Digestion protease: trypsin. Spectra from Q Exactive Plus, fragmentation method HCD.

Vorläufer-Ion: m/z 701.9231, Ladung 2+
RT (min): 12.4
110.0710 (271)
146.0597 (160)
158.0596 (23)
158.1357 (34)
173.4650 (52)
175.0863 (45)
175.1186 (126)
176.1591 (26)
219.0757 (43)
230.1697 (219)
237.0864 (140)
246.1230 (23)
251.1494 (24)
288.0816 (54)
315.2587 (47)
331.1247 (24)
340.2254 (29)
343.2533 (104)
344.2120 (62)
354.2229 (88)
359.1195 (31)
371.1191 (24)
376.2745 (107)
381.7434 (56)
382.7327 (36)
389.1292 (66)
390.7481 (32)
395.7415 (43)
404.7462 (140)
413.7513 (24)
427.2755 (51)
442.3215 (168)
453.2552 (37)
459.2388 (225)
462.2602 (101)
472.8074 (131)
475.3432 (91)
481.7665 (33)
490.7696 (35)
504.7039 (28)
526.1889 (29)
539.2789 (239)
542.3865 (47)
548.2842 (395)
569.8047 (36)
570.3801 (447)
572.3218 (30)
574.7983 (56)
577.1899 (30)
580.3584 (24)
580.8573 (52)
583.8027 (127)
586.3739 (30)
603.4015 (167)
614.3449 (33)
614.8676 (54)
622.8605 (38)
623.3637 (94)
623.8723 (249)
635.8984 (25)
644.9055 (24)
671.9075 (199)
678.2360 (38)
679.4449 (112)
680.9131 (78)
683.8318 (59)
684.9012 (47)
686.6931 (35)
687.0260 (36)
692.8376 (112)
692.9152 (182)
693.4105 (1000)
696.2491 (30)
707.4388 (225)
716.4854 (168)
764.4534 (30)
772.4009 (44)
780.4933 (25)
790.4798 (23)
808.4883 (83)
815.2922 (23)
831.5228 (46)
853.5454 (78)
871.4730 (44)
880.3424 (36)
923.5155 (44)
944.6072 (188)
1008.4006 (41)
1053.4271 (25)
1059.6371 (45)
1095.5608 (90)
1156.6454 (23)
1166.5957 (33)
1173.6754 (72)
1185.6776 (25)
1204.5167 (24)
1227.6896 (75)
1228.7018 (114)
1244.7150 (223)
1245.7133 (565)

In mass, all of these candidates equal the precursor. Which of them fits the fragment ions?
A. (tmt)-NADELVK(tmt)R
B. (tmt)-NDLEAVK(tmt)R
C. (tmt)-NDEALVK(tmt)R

B = (tmt)-NDLEAVK(tmt)R.

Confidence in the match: 0.99
Peak annotations: 175.12 -> y(1), 230.17 -> cleaved tag, 344.21 -> b(1), 459.24 -> b(2), 472.81 -> y(6)²⁺, 572.32 -> b(3), 614.87 -> b(7)²⁺, 692.92 -> parent-H2O²⁺, 693.41 -> parent-NH3²⁺, 772.40 -> b(5), 831.52 -> y(5), 871.47 -> b(6), 944.61 -> y(6), 1059.64 -> y(7)